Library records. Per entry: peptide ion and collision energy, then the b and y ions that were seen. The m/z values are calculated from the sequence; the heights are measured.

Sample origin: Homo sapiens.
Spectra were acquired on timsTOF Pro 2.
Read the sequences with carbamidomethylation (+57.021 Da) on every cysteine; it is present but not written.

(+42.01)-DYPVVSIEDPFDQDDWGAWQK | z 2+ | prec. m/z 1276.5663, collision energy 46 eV
m/z 461.251 intensiteit 68 y3
m/z 532.288 intensiteit 34 y4
m/z 589.309 intensiteit 85 y5
m/z 775.389 intensiteit 100 y6
m/z 890.416 intensiteit 95 y7
m/z 1005.442 intensiteit 94 y8
m/z 1133.501 intensiteit 53 y9
m/z 1248.528 intensiteit 42 y10
m/z 1492.649 intensiteit 68 y12
m/z 1607.676 intensiteit 25 y13

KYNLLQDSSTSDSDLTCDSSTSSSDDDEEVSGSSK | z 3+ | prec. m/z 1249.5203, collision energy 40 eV
m/z 465.230 intensiteit 100 y5
m/z 564.299 intensiteit 50 y6
m/z 632.377 intensiteit 49 b5
m/z 1254.497 intensiteit 53 y12
m/z 1667.776 intensiteit 7 b15

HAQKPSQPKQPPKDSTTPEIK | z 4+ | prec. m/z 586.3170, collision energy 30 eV
m/z 209.103 intensiteit 96 b2
m/z 260.197 intensiteit 100 y2
m/z 465.257 intensiteit 45 b4
m/z 565.807 intensiteit 87 b10++
m/z 587.340 intensiteit 20 y5
m/z 688.388 intensiteit 58 y6
m/z 726.907 intensiteit 83 b13++
m/z 777.400 intensiteit 93 b7
m/z 890.447 intensiteit 61 y8
m/z 939.502 intensiteit 70 y17++
m/z 1130.607 intensiteit 23 b10

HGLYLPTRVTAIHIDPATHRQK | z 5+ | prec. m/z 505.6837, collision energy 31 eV
m/z 195.088 intensiteit 38 b2
m/z 284.669 intensiteit 50 y4++
m/z 308.172 intensiteit 35 b3
m/z 335.193 intensiteit 38 y5++
m/z 419.238 intensiteit 64 y7++
m/z 431.272 intensiteit 17 y3
m/z 469.764 intensiteit 37 b8++
m/z 471.235 intensiteit 32 b4
m/z 476.752 intensiteit 54 y8++
m/z 533.294 intensiteit 28 y9++
m/z 568.331 intensiteit 25 y4
m/z 569.822 intensiteit 39 b10++
m/z 584.319 intensiteit 100 b5
m/z 601.823 intensiteit 44 y10++
m/z 605.341 intensiteit 65 b11++
m/z 661.883 intensiteit 46 b12++
m/z 669.379 intensiteit 23 y5
m/z 693.884 intensiteit 38 y12++
m/z 730.412 intensiteit 29 b13++
m/z 740.416 intensiteit 53 y6
m/z 782.420 intensiteit 17 b7
m/z 837.469 intensiteit 33 y7
m/z 928.513 intensiteit 19 b17++
m/z 938.521 intensiteit 14 b8
m/z 952.496 intensiteit 43 y8
m/z 1065.580 intensiteit 44 y9
m/z 1138.637 intensiteit 8 b10
m/z 1165.658 intensiteit 19 y20++
m/z 1209.674 intensiteit 14 b11
m/z 1315.723 intensiteit 19 y11

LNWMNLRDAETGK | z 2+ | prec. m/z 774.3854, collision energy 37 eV
m/z 228.134 intensiteit 69 b2
m/z 305.182 intensiteit 73 y3
m/z 414.214 intensiteit 52 b3
m/z 434.225 intensiteit 58 y4
m/z 505.262 intensiteit 61 y5
m/z 659.297 intensiteit 39 b5
m/z 776.390 intensiteit 100 y7
m/z 889.474 intensiteit 41 y8
m/z 1003.517 intensiteit 66 y9
m/z 1043.509 intensiteit 41 b8
m/z 1114.546 intensiteit 34 b9
m/z 1134.557 intensiteit 52 y10
m/z 1243.589 intensiteit 39 b10
m/z 1320.636 intensiteit 52 y11
m/z 1344.636 intensiteit 43 b11
m/z 1401.658 intensiteit 44 b12

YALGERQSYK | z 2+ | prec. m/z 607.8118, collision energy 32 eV
m/z 235.108 intensiteit 51 b2
m/z 310.176 intensiteit 48 y2
m/z 348.192 intensiteit 48 b3
m/z 397.208 intensiteit 32 y3
m/z 405.213 intensiteit 27 b4
m/z 525.267 intensiteit 67 y4
m/z 534.256 intensiteit 38 b5
m/z 681.368 intensiteit 35 y5
m/z 810.410 intensiteit 24 y6
m/z 818.416 intensiteit 27 b7
m/z 867.432 intensiteit 77 y7
m/z 905.448 intensiteit 7 b8
m/z 980.516 intensiteit 80 y8
m/z 1051.553 intensiteit 32 y9
m/z 1068.511 intensiteit 100 b9

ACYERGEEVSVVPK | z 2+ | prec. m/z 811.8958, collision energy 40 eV
m/z 244.166 intensiteit 100 y2
m/z 343.234 intensiteit 63 y3
m/z 737.304 intensiteit 61 b6
m/z 757.445 intensiteit 90 y7
m/z 866.346 intensiteit 33 b7
m/z 943.509 intensiteit 35 y9
m/z 1181.489 intensiteit 39 b10
m/z 1280.558 intensiteit 70 b11
m/z 1379.626 intensiteit 71 b12

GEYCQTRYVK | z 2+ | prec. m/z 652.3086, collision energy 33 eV
m/z 510.165 intensiteit 81 b4
m/z 565.346 intensiteit 60 y4
m/z 666.393 intensiteit 60 y5
m/z 794.452 intensiteit 100 y6
m/z 895.373 intensiteit 83 b7
m/z 954.483 intensiteit 50 y7
m/z 1058.436 intensiteit 69 b8
m/z 1117.546 intensiteit 39 y8
m/z 1157.504 intensiteit 99 b9

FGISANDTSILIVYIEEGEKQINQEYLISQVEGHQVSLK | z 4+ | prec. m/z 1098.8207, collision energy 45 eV
m/z 476.250 intensiteit 52 b5
m/z 606.323 intensiteit 98 y11++
m/z 662.865 intensiteit 100 y12++
m/z 705.320 intensiteit 96 b7
m/z 768.436 intensiteit 62 y7
m/z 897.479 intensiteit 54 y8
m/z 996.547 intensiteit 37 y9
m/z 1006.484 intensiteit 77 b10
m/z 1043.052 intensiteit 52 y18++
m/z 1124.606 intensiteit 42 y10
m/z 1211.638 intensiteit 60 y11
m/z 1235.651 intensiteit 63 y21++
m/z 1264.161 intensiteit 98 y22++
m/z 1324.722 intensiteit 31 y12
m/z 1331.721 intensiteit 77 b13
m/z 1693.896 intensiteit 34 y29++

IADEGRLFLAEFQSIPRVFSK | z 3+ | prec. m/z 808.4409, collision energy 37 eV
m/z 300.155 intensiteit 39 b3
m/z 367.221 intensiteit 100 y6++
m/z 451.740 intensiteit 45 b8++
m/z 467.279 intensiteit 60 y8++
m/z 480.282 intensiteit 17 y4
m/z 543.801 intensiteit 69 b10++
m/z 604.843 intensiteit 63 y10++
m/z 608.322 intensiteit 12 b11++
m/z 642.321 intensiteit 30 b6
m/z 669.364 intensiteit 64 y11++
m/z 681.856 intensiteit 54 b12++
m/z 704.883 intensiteit 40 y12++
m/z 733.436 intensiteit 76 y6
m/z 745.886 intensiteit 67 b13++
m/z 755.405 intensiteit 34 b7
m/z 761.425 intensiteit 34 y13++
m/z 789.402 intensiteit 64 b14++
m/z 846.520 intensiteit 11 y7
m/z 891.501 intensiteit 25 y15++
m/z 902.473 intensiteit 26 b8
m/z 933.552 intensiteit 42 y8
m/z 998.062 intensiteit 36 y17++
m/z 1015.557 intensiteit 20 b9
m/z 1022.055 intensiteit 45 b18++
m/z 1061.610 intensiteit 21 y9
m/z 1062.584 intensiteit 54 y18++
m/z 1086.594 intensiteit 23 b10
m/z 1095.589 intensiteit 63 b19++
m/z 1139.105 intensiteit 25 b20++
m/z 1155.616 intensiteit 35 y20++
m/z 1208.679 intensiteit 33 y10
m/z 1215.637 intensiteit 39 b11
m/z 1362.705 intensiteit 28 b12
m/z 1577.796 intensiteit 11 b14

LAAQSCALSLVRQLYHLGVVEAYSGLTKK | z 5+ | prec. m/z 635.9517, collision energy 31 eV
m/z 275.208 intensiteit 18 y2
m/z 317.200 intensiteit 26 y6++
m/z 376.255 intensiteit 30 y3
m/z 384.224 intensiteit 24 b4
m/z 398.732 intensiteit 51 y7++
m/z 489.340 intensiteit 21 y4
m/z 498.772 intensiteit 29 y9++
m/z 546.361 intensiteit 40 y5
m/z 548.306 intensiteit 33 y10++
m/z 626.351 intensiteit 69 y12++
m/z 631.287 intensiteit 29 b6
m/z 633.393 intensiteit 100 y6
m/z 682.893 intensiteit 33 y13++
m/z 702.324 intensiteit 23 b7
m/z 751.422 intensiteit 24 y14++
m/z 756.422 intensiteit 36 b14++
m/z 796.456 intensiteit 31 y7
m/z 815.408 intensiteit 24 b8
m/z 867.493 intensiteit 32 y8
m/z 889.496 intensiteit 34 y16++
m/z 906.483 intensiteit 27 b16++
m/z 963.025 intensiteit 24 b17++
m/z 996.536 intensiteit 19 y9
m/z 1041.070 intensiteit 29 b19++
m/z 1081.110 intensiteit 30 y19++
m/z 1095.604 intensiteit 17 y10
m/z 1155.125 intensiteit 17 b21++
m/z 1181.168 intensiteit 27 y21++
m/z 1190.644 intensiteit 27 b22++
m/z 1194.673 intensiteit 13 y11
m/z 1251.694 intensiteit 29 y12
m/z 1364.778 intensiteit 27 y13
m/z 1398.752 intensiteit 12 b13

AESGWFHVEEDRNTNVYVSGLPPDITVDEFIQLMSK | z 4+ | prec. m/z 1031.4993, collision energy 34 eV
m/z 478.269 intensiteit 48 y4
m/z 605.313 intensiteit 19 y10++
m/z 606.328 intensiteit 78 y5
m/z 712.379 intensiteit 76 y12++
m/z 866.945 intensiteit 100 y15++
m/z 995.514 intensiteit 45 y18++
m/z 1017.951 intensiteit 54 b17++
m/z 1110.550 intensiteit 25 y9
m/z 1139.512 intensiteit 83 b20++
m/z 1196.054 intensiteit 95 b21++

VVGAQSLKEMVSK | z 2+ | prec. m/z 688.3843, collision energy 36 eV
m/z 234.145 intensiteit 75 y2
m/z 256.166 intensiteit 53 b3
m/z 327.203 intensiteit 59 b4
m/z 333.213 intensiteit 51 y3
m/z 455.261 intensiteit 52 b5
m/z 464.254 intensiteit 28 y4
m/z 542.293 intensiteit 32 b6
m/z 593.296 intensiteit 66 y5
m/z 655.377 intensiteit 43 b7
m/z 721.391 intensiteit 85 y6
m/z 783.472 intensiteit 35 b8
m/z 834.475 intensiteit 54 y7
m/z 912.515 intensiteit 35 b9
m/z 921.507 intensiteit 95 y8
m/z 1043.555 intensiteit 41 b10
m/z 1049.566 intensiteit 70 y9
m/z 1120.603 intensiteit 25 y10
m/z 1142.624 intensiteit 13 b11
m/z 1177.625 intensiteit 100 y11
m/z 1229.656 intensiteit 19 b12
m/z 1276.693 intensiteit 12 y12